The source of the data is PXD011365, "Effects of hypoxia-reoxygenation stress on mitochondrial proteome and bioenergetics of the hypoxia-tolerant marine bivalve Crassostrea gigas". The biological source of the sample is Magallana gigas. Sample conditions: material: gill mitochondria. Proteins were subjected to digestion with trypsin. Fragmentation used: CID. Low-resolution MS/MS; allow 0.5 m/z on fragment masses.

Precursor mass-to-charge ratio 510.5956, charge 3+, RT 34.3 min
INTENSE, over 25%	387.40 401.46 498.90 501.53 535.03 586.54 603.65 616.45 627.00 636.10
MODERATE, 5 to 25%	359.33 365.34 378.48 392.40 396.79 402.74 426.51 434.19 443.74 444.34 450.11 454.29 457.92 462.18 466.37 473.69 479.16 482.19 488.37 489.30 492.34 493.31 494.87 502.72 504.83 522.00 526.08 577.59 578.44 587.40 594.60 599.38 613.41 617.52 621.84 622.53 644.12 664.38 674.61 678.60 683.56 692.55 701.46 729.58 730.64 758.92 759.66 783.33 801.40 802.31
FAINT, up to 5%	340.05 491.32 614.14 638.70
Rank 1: [-17.0265]-QAAAHSDHLQEVLK (confident, 99%)
Modifications: cyclisation to pyroglutamate on the N-terminus
Elemental formula: C66H104N20O22
Precursor error: +1.0 ppm
Bonds covered: 11 of 13
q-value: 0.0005
Fragment matches: 586.54 b11(2+) | 636.10 b12(2+) | 401.46 b8(2+) | 603.65 y10(2+) | 535.03 y9(2+) | 616.45 y5 | 434.19 y7(2+) or a5 | 801.40 b8 | 729.58 y6 | 692.55 b13(2+) | 522.00 b10(2+) | 504.83 parent-H2O(3+) | 462.18 b5 | 457.92 b9(2+) | 802.31 b8 M+1 | 599.38 y5-NH3 | 488.37 y4 | 359.33 y3 | 664.38 b7 | 674.61 y12(2+) | 617.52 y5 M+1 | 730.64 y6 M+1 | 491.32 y8(2+)